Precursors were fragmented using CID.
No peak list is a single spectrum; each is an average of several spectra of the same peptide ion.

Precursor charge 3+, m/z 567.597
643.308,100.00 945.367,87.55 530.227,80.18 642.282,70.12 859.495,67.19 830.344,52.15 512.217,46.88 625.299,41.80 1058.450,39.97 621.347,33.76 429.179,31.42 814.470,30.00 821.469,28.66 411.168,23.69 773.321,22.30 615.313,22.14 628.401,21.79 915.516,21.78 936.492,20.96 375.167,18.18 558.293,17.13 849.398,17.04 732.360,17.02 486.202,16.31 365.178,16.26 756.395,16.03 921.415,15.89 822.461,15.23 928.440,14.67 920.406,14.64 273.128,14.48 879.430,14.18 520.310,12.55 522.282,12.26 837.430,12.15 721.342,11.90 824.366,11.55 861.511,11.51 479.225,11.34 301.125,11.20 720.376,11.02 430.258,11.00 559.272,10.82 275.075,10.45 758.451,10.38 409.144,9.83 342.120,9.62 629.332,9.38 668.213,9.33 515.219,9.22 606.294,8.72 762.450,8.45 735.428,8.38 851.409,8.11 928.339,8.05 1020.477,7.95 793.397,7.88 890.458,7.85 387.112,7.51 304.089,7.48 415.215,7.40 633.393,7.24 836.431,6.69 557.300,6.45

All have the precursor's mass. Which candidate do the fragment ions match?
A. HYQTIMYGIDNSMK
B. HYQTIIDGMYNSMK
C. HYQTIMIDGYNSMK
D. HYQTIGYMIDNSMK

HYQTIIDGMYNSMK, choice B. Ion matches (b and y): 7 for A, 13 for B, 8 for C and 7 for D.

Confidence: secure, 99%
Peak assignments:
273.128  a2
301.125  b2
304.089  internal-DGM
365.178  y3
409.144  internal-MYN
411.168  b3-18
429.179  b3
479.225  y4
512.217  b4-18
530.227  b4
615.313  a5
625.299  b5-18
642.282  y5
643.308  b5
756.395  b6
773.321  y6
830.344  y7
928.339  y8-17
928.440  b8
945.367  y8
1058.450  y9